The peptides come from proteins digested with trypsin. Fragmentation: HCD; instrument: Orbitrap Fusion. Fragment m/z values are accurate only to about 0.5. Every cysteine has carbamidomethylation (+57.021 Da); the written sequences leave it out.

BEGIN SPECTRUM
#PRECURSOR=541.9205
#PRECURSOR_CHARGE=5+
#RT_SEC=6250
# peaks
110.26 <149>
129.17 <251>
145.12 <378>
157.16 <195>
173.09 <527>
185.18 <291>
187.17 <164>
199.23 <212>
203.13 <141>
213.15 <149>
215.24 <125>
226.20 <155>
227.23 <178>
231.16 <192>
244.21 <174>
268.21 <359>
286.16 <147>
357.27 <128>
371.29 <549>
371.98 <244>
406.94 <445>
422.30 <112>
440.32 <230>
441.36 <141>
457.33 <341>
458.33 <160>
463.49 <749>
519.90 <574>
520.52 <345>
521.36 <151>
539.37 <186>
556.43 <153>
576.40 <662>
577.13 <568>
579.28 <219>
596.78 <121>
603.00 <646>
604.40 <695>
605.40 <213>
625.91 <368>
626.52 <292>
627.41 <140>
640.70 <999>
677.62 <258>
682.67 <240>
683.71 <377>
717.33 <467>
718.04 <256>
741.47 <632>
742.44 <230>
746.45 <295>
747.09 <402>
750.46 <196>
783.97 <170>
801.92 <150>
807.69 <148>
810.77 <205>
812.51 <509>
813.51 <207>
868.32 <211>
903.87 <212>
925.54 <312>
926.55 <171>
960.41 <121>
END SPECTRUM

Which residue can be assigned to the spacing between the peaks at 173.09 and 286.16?
The interval measures 113.07 and matches leucine or isoleucine (L/I), residue mass 113.08.

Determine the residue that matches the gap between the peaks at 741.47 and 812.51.
Taking the difference yields 71.04, in agreement with alanine (A), residue mass 71.04.

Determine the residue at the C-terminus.
Lysine, i.e. K.

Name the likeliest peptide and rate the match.
ATIATVTELADKGAIVLILAHFGRPK
Estimated confidence: confident

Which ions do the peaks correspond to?
129.17 y1-H2O+, 145.12 a2+, 173.09 b2+, 226.20 y2-H2O+, 244.21 y2+, 268.21 b3-H2O+, 286.16 b3+, 357.27 b4+, 371.29 y6++, 406.94 y7++, 440.32 b5-H2O+ or y4-NH3+, 457.33 y4+, 463.49 y8++, 519.90 y9++, 539.37 b6-H2O+, 576.40 y10++, 603.00 y17+++, 604.40 y5+, 605.40 y5+ M+1, 625.91 y11++, 640.70 y18+++, 682.67 y12++, 683.71 y19+++, 718.04 y13++, 741.47 y6+, 742.44 y6+ M+1, 746.45 y14++, 750.46 y21+++ or b22+++, 810.77 y15++, 812.51 y7+, 813.51 y7+ M+1, 868.32 y16++, 903.87 y17++, 925.54 y8+, 926.55 y8+ M+1, 960.41 y18++